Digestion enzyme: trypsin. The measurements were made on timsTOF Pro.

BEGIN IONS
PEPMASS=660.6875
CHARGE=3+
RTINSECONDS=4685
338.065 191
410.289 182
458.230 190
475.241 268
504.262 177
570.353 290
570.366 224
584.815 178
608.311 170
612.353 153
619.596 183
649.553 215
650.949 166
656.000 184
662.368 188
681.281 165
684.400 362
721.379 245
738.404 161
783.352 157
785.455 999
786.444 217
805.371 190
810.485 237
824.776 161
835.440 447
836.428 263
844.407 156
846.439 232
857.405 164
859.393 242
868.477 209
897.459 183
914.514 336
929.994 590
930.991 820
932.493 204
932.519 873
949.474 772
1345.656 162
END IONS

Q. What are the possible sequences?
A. DELHILNNVFTNPNVLK
Conf.: very strong, 99%

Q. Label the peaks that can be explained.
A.
570.366,y5
684.400,y6
785.455,y7
932.519,y8
608.311,b5
721.379,b6
835.440,b7
949.474,b8
475.241,b8++
914.514,y8-H2O

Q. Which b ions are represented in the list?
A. b5, b6, b7 and b8.

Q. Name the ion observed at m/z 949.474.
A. That's b8 at m/z 949.474, in other words the first 8 residues (DELHILNN), charge 1+.

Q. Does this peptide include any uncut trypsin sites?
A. No missed cleavages.